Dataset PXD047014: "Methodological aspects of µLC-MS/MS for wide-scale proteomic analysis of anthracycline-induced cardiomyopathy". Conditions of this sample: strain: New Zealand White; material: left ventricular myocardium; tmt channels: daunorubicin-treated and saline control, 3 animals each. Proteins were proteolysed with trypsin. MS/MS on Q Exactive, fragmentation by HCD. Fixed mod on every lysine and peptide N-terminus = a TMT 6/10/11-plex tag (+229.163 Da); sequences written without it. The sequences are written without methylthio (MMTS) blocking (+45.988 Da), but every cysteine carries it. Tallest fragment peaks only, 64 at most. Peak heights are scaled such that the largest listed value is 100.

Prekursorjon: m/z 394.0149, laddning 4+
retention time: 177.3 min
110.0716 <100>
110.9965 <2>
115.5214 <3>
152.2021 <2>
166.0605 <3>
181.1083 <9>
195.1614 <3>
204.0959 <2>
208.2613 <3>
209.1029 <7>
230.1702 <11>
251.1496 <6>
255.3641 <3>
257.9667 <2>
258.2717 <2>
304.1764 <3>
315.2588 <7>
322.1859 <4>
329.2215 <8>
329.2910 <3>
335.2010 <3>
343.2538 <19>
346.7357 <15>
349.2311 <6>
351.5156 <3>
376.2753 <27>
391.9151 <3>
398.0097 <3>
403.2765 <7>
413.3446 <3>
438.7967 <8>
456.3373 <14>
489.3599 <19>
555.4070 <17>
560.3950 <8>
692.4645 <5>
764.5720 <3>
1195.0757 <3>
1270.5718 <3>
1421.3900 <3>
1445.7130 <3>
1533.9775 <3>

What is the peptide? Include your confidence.
IIVHLAHALK, 99%

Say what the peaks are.
y_1 (376.2753); y_2 (489.3599); y_3 (560.3950); y_4++ (349.2311); b_1 (343.2538); b_2 (456.3373); b_3 (555.4070); b_4 (692.4645); b_4++ (346.7357); b_5++ (403.2765); b_6++ (438.7967); a_1 (315.2588); internal AH-CO (181.1083); internal AH (209.1029); internal HL (251.1496); internal HLA (322.1859); immonium H (110.0716); tag ion (230.1702)

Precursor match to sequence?
With a calculated m/z of 394.0143, the error comes to +1.5 ppm.

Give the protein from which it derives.
Acetyl-CoA acetyltransferase, mitochondrial (ACAT1, G1SIJ2), residues 394 to 403.

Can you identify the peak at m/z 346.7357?
m/z 346.7357 is labelled b_4++, which refers to the first 4 residues (IIVH), charge 2+.